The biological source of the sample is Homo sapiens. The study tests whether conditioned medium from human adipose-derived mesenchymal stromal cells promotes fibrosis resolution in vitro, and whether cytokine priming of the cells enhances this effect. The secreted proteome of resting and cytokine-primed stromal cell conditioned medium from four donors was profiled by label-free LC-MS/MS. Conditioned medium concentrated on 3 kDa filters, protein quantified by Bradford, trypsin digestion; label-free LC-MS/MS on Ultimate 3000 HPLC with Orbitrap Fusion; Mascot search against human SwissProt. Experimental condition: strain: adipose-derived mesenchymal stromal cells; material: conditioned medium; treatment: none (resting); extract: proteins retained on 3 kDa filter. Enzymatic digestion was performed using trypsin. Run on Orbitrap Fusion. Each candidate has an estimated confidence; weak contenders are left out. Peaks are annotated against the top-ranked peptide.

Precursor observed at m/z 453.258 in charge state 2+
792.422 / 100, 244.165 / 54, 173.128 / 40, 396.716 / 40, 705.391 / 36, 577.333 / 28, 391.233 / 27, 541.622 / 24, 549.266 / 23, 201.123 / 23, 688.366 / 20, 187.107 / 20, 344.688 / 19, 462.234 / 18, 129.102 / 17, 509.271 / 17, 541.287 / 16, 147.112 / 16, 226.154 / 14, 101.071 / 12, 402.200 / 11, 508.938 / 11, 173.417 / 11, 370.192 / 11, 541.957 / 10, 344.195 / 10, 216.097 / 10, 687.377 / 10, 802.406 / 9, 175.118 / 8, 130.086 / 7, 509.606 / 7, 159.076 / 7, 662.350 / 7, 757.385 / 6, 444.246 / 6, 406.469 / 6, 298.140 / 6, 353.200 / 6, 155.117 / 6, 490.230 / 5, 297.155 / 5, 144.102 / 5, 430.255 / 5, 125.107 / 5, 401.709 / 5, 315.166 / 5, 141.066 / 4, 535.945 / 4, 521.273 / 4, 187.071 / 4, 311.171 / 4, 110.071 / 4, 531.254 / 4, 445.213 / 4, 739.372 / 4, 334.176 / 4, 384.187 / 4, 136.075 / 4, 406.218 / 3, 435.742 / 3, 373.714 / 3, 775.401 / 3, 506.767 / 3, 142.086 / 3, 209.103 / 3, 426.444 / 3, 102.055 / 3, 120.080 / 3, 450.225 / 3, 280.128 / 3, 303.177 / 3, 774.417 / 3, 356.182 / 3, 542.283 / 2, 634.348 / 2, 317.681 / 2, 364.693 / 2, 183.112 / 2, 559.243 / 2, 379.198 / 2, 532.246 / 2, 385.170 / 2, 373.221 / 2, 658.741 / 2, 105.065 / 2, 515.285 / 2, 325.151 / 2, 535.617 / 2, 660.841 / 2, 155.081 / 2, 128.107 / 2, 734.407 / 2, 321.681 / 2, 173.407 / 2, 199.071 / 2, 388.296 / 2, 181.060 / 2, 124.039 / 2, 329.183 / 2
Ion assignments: y1 at 147.112, y2 at 244.165, y3 at 391.233, y4 at 577.333, y5 at 705.391, y5^2 at 353.200, y6 at 792.422, y6^2 at 396.716, b2 at 201.123, b3 at 329.183, b4 at 515.285, b5 at 662.350, y1-H2O at 129.102, y1-NH3 at 130.086, y2-H2O at 226.154, y3-H2O at 373.221, y5-NH3 at 688.366, y5-NH3^2 at 344.688, y6-H2O at 774.417, y6-NH3 at 775.401, b2-H2O at 183.112, b3-H2O at 311.171, a2 at 173.128, SQ internal at 216.097, QK[Carboxymethyl] internal at 315.166, K[Carboxymethyl]F internal at 334.176, SQK[Carboxymethyl]-H2O internal at 384.187, SQK[Carboxymethyl] internal at 402.200, QK[Carboxymethyl]F internal at 462.234, SQK[Carboxymethyl]F internal at 549.266, Imm-Q at 101.071, Imm-F at 120.080
Likeliest peptide: LSQK[Carboxymethyl]FPK (likely, 75%); something else (long shot, 25%)